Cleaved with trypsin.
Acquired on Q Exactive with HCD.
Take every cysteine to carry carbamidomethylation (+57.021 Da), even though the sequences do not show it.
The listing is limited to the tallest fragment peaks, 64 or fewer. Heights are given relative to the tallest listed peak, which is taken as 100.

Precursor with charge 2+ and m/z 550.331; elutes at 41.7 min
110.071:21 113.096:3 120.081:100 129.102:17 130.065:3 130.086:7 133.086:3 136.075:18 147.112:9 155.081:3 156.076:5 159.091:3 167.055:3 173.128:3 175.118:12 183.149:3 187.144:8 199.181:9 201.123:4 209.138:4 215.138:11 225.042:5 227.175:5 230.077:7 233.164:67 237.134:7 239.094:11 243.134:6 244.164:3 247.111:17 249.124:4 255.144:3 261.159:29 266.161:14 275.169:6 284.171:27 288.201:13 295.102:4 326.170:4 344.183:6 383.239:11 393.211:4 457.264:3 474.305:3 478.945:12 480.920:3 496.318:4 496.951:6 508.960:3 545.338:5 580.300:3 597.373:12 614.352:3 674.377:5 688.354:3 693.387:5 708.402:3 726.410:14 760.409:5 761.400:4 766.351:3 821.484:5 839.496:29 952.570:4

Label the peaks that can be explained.
120.08 imm F; 233.16 a_2; 261.16 b_2; 839.50 y_7; 284.17 y_2; 110.07 imm H; 129.10 y_1-H2O; 726.41 y_6; 266.16 y_2-H2O; 597.37 y_5; 383.24 y_3; 215.14 int TI; 199.18 int LL-CO; 147.11 y_1; 187.14 int TI-CO; 130.09 y_1-NH3; 237.13 int VH; 344.18 int LET; 243.13 int LE; 821.48 y_7-H2O; 227.18 int LL; 326.17 int LET-H2O; 209.14 int VH-CO; 496.32 y_4; 457.26 int LLET; 708.40 y_6-H2O

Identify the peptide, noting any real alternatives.
FLLETIVHK
Match confidence: almost certain, 99%

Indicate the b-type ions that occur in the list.
b2.

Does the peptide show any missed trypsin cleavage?
The peptide contains none.

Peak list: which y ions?
y1, y2, y3, y4, y5, y6 and y7.

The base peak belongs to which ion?
The ion at m/z 120.081 is imm F, corresponding to the immonium ion of phenylalanine.